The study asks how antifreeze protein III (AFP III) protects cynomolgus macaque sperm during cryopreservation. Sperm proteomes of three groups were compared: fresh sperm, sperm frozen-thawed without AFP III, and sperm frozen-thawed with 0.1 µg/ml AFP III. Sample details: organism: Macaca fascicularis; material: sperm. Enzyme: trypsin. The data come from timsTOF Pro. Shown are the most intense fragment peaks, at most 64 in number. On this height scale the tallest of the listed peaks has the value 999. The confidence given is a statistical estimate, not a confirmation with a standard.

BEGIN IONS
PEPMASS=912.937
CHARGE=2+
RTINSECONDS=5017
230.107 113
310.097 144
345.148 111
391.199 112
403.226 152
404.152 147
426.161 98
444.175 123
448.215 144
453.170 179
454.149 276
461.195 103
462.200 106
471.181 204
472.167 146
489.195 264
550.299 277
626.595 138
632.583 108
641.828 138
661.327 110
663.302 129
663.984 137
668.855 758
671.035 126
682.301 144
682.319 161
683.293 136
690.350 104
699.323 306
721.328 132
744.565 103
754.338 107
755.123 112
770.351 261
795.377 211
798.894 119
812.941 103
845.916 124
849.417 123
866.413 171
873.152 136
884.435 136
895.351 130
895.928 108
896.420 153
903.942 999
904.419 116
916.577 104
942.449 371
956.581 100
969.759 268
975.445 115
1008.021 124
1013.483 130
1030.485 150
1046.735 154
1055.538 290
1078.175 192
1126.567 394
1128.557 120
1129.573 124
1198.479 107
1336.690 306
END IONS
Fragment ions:
mz,ion
403.226,y3
550.299,y4
795.377,y6
942.449,y7
1055.538,y8
1126.567,y9
1336.690,y11
668.855,y11(2+)
489.195,b5
699.323,b7
471.181,b5-H2O
472.167,b5-NH3
682.301,b7-NH3
866.413,b9-NH3
1013.483,b10-NH3
461.195,a5
903.942,precursor-H2O(2+)
Matches: {"QTDGSPIALFNMFIDR": "90%"}
Calculated monoisotopic mass: 1823.8876 Da
Cleavages seen: 7 of 15
Neutral mass: 1823.859 Da
Order not fixed by the main ion series: Q1-S5, P6-I7, N11-M12, I14-R16